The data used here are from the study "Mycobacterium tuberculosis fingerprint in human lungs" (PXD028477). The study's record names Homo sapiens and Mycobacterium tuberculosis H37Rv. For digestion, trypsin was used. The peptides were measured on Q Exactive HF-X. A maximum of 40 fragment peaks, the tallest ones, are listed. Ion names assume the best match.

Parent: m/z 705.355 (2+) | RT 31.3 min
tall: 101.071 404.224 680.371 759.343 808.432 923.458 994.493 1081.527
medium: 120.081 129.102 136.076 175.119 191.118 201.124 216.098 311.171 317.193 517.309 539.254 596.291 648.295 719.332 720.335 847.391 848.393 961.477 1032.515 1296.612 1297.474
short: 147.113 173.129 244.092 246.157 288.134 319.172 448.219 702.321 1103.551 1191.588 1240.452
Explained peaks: 175.119 y1, 246.157 y2, 317.193 y3, 404.224 y4, 517.309 y5, 680.371 y6, 808.432 y7, 923.458 y8, 994.493 y9, 1081.527 y10, 1296.612 y12, 201.124 b2, 1191.588 y11-18, 596.291 y11-18^2, 311.171 b3-18, 173.129 a2, 216.098 int. SQ, 244.092 int. DQ, 101.071 imm Q, 136.076 imm Y
Peptide matches:
1) LSQSADQYLSAAR (99%)
Theoretical neutral mass: 1408.6947 Da | Intensity explained: 66% | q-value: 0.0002 | Source protein: Possible Mce-family lipoprotein LprK (Mce-family lipoprotein Mce1E) (lprK, O07417) | Taxon: Mycobacterium tuberculosis